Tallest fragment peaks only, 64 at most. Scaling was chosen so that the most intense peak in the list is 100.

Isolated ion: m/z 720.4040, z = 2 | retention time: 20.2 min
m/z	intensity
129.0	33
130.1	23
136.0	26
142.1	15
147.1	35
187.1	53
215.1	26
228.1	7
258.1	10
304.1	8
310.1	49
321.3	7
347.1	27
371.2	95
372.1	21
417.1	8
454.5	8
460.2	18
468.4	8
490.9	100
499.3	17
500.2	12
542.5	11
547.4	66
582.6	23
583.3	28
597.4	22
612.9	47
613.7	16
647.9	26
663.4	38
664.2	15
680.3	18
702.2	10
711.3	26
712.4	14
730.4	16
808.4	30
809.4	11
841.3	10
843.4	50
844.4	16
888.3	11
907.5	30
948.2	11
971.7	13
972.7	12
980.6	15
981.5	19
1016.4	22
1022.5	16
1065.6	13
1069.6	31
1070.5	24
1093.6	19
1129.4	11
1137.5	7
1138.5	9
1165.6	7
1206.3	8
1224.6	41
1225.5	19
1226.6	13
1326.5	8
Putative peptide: RVDPVYIHLAEK
Match confidence: 99%
Monoisotopic mass: 1438.7932 Da
Precursor error: +0.1 ppm
Matched intensity: 46%
Bond coverage: 6 of 11
Neutral mass: 1438.793 Da
Residues whose order the peaks leave open: R1-D3, P4-Y6, A10-E11
Peaks accounted for:
129.0	33	a1
130.1	23	?
136.0	26	immonium Y
142.1	15	?
147.1	35	y1
187.1	53	?
215.1	26	?
228.1	7	a2
258.1	10	y2-H2O
304.1	8	?
310.1	49	?
321.3	7	?
347.1	27	y3
371.2	95	b3
372.1	21	b3 isotope
417.1	8	?
454.5	8	?
460.2	18	y4
468.4	8	?
490.9	100	b8^2+
499.3	17	?
500.2	12	?
542.5	11	?
547.4	66	b9^2+
582.6	23	?
583.3	28	?
597.4	22	y5
612.9	47	?
613.7	16	?
647.9	26	?
663.4	38	?
664.2	15	?
680.3	18	?
702.2	10	?
711.3	26	p-H2O^2+
712.4	14	?
730.4	16	b6
808.4	30	?
809.4	11	?
841.3	10	?
843.4	50	b7
844.4	16	b7 isotope
888.3	11	?
907.5	30	?
948.2	11	?
971.7	13	?
972.7	12	?
980.6	15	b8
981.5	19	?
1016.4	22	?
1022.5	16	?
1065.6	13	a9
1069.6	31	y9
1070.5	24	y9 isotope
1093.6	19	b9
1129.4	11	?
1137.5	7	?
1138.5	9	?
1165.6	7	?
1206.3	8	?
1224.6	41	?
1225.5	19	?
1226.6	13	?
1326.5	8	?

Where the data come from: Sample source (organism): Xenopus laevis. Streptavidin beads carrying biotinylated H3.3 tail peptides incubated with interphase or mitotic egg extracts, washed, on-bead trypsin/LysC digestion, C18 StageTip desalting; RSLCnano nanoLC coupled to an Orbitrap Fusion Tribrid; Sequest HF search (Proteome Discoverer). Sample conditions: material: egg extract; extract: biotinylated H3.3 N-terminal tail peptide pull-down, streptavidin beads. Digestion of the proteins employed trypsin. Frag. method: HCD. Fragment masses are of low resolution, good to about 0.5 m/z.